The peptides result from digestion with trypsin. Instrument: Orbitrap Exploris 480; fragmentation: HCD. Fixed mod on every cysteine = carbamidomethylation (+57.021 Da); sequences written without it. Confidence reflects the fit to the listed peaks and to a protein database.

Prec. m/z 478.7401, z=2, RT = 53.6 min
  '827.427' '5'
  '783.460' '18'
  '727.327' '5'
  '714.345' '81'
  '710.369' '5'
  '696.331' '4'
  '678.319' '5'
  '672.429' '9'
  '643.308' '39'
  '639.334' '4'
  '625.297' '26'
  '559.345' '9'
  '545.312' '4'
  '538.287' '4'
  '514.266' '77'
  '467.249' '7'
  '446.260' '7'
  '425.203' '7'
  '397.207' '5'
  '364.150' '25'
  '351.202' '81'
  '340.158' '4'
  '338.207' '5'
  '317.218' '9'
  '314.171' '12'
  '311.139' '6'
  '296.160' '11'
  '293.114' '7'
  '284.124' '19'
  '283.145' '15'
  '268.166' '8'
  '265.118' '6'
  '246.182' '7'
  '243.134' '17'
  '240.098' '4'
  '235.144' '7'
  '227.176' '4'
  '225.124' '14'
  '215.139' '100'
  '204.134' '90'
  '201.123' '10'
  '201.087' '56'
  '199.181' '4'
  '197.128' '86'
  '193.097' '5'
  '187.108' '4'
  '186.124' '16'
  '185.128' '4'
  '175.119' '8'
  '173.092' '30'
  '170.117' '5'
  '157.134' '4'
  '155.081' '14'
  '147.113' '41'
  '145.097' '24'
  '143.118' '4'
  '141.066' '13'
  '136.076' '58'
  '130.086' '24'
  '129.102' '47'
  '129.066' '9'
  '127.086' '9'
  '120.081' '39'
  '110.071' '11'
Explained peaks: y1+ +K 147.113, y2+ +G 204.134, y3+ +F 351.202, y4+ +Y 514.266, y5+ +E 643.308, y6+ +A 714.345, y7+ +L 827.427, b2+ +EL 243.134, b3+ +A 314.171, y1-H2O+ 129.102, y1-NH3+ 130.086, y2-H2O+ 186.124, y2-NH3+ 187.108, y5-H2O+ 625.297, y6-H2O+ 696.331, b2-H2O+ 225.124, b3-H2O+ 296.160, b4-H2O+ 425.203, a2+ 215.139, LA-CO internal 157.134, AE-CO internal 173.092, LA internal 185.128, AE internal 201.087, EY-CO internal 265.118, YF-CO internal 283.145, EY internal 293.114, YF internal 311.139, AEY internal 364.150, F immonium 120.081, Y immonium 136.076
Candidate: ELAEYFGK 99%
Mods: none | Chemical formula: C45H65N9O14 | Calculated mass: 955.4651 Da | Bond coverage: 7 of 7 | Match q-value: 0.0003 | Measured neutral mass: 955.466 Da | Order not shown by the fragments: none